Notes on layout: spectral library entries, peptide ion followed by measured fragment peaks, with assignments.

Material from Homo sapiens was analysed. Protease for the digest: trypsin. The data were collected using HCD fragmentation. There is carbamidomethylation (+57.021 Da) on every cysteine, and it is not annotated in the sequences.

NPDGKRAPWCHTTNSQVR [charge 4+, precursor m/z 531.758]
110.07: 27 (imm H)
120.08: 12
129.10: 22
130.07: 10
130.09: 12
136.08: 11
141.10: 9
145.10: 10
147.08: 10
147.11: 14
157.13: 25
158.09: 10 (y1-NH3)
173.09: 16
175.12: 52 (y1)
185.09: 15
185.13: 19
195.08: 17 (b2-NH3)
199.18: 26
242.15: 10
244.13: 21
274.19: 14 (y2)
293.08: 10
310.10: 10 (b3-NH3)
373.69: 10
379.71: 21
402.25: 19 (y3)
462.73: 16 (y8-H2O++)
471.74: 10 (y8++)
483.25: 12
489.28: 41 (y4)
489.76: 24
499.78: 12
514.25: 13
534.75: 11
582.81: 14
586.29: 11 (y5-NH3)
589.29: 23
590.32: 11
593.96: 11
599.97: 16 (y15+++)
603.28: 13
603.32: 57 (y5)
620.96: 10
626.96: 18
632.64: 13
636.33: 19
638.64: 13
645.37: 16
646.31: 10
646.37: 21
653.80: 10
664.66: 11
670.66: 28 (y17+++)
672.40: 100
704.37: 76 (y6)
756.40: 24
758.41: 15
805.42: 56 (y7)
819.43: 11
835.26: 32
942.47: 19 (y8)
948.34: 12
957.46: 12
1102.49: 10
Certainty: 99%

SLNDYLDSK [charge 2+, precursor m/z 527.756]
101.07: 3
110.07: 7
115.09: 2
120.08: 36
128.11: 5
129.10: 28 (y1-H2O)
130.07: 3
130.09: 11 (y1-NH3)
136.08: 41 (imm Y)
144.08: 17
147.11: 13 (y1)
155.12: 7
158.09: 3
159.09: 2
173.13: 100 (a2)
175.12: 11
177.10: 26
178.05: 5
183.11: 3 (b2-H2O)
197.13: 3
201.12: 12 (b2)
202.08: 2 (int. ND-CO)
205.10: 6
207.11: 4
210.03: 7
216.13: 5 (y2-H2O)
218.15: 4
219.12: 8
226.12: 3
230.08: 12 (int. ND)
230.15: 5
234.14: 26 (y2)
235.11: 3
247.11: 4
249.16: 5 (int. YL-CO)
250.12: 5
251.10: 4 (int. DY-CO)
261.16: 2
277.15: 3 (int. YL)
278.11: 3
279.10: 4 (int. DY)
294.15: 6
311.10: 2
331.16: 3 (y3-H2O)
349.17: 17 (y3)
374.17: 3
376.11: 2
391.20: 3
392.18: 4 (int. DYL)
393.14: 18 (int. NDY)
393.22: 6
394.22: 3
444.24: 2 (y4-H2O)
457.21: 7
458.21: 4
461.20: 3
462.26: 10 (y4)
506.30: 2
625.32: 11 (y5)
652.28: 4
740.35: 6 (y6)
837.36: 5 (y7-NH3)
838.37: 2
854.39: 12 (y7)
Certainty: 99%

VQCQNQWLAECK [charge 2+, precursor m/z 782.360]
101.07: 7 (imm Q)
102.09: 3
110.07: 8
112.09: 5
115.02: 4
115.43: 3
117.10: 22
120.08: 4
123.99: 6
129.07: 5
129.10: 25 (y1-H2O)
130.09: 6 (y1-NH3)
133.04: 18 (imm C(cam))
134.99: 5
136.08: 13
138.06: 5
147.11: 14 (y1)
160.04: 5
175.12: 14
178.05: 20
193.00: 3
194.08: 5
210.03: 100
211.11: 18 (b2-NH3)
226.02: 4
228.13: 30 (b2)
243.11: 8
244.13: 5
267.96: 6
289.10: 13
289.13: 3 (y2-H2O)
307.14: 39 (y2)
361.11: 4
388.17: 3 (b3)
403.14: 3 (int. CQN)
418.18: 15 (y3-H2O)
436.19: 7 (y3)
507.22: 27 (y4)
514.17: 6
516.18: 3
602.31: 3
602.75: 4
613.30: 4
620.31: 7 (y5)
645.34: 4
806.39: 12 (y6)
875.43: 6
1048.47: 5
Certainty: 90%